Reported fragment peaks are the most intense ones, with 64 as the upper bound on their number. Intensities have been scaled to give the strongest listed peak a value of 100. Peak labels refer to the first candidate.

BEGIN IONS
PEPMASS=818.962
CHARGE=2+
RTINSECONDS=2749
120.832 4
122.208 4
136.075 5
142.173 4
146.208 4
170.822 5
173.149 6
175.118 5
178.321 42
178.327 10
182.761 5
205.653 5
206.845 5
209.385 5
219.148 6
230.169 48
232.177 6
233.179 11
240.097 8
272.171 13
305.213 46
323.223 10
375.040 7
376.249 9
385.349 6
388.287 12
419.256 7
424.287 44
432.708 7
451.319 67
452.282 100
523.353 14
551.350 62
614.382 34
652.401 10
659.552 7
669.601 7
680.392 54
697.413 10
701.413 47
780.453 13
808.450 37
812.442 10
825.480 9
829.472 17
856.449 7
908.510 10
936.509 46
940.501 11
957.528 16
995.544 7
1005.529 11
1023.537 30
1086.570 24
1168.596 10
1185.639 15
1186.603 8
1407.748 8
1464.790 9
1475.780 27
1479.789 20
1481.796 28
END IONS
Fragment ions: 451.319: y1 | 614.382: y2 | 701.413: y3 | 829.472: y4 | 957.528: y5 | 1086.570: y6 | 1185.639: y7 | 452.282: b1 | 551.350: b2 | 680.392: b3 | 808.450: b4 | 936.509: b5 | 1023.537: b6 | 1186.603: b7 | 812.442: y4-NH3 | 940.501: y5-NH3 | 1005.529: b6-H2O | 1168.596: b7-H2O | 424.287: a1 | 523.353: a2 | 652.401: a3 | 780.453: a4 | 908.510: a5 | 995.544: a6 | 136.075: imm Y | 305.213: whole tag
Match: (+304.21)-FVEQQSYK(+304.21) 99%
Modifications: a TMTpro tag on the N-terminus and a TMTpro tag on K8
Intensity explained: 66%
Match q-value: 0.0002
From protein: Protein SCAF11 (SCAF11, Q99590)
Location: 1117-1124
Taxon: Homo sapiens
Order not shown by the fragments: none

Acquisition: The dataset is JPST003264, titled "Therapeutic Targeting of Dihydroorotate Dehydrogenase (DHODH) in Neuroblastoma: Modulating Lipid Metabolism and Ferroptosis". The sample under study is from Homo sapiens. The study tests whether the multi-kinase inhibitor Regorafenib acts through DHODH inhibition in neuroblastoma. Proteomes of SK-N-BE(2)C cells treated with Regorafenib or DMSO were compared with DHODH shRNA knockdown and LacZ control cells, three biological replicates each. All samples were multiplexed in one TMTpro 18-plex set and fractionated. The sample: strain: SK-N-BE(2)C; material: cells; medium: DMEM with 10% fetal bovine serum; mixed conditions: Regorafenib vs DMSO vehicle, DHODH shRNA knockdown vs LacZ control; fraction: fraction 7. Digestion of the proteins employed trypsin. The instrument in this experiment was Orbitrap Fusion Lumos; ions were fragmented by HCD.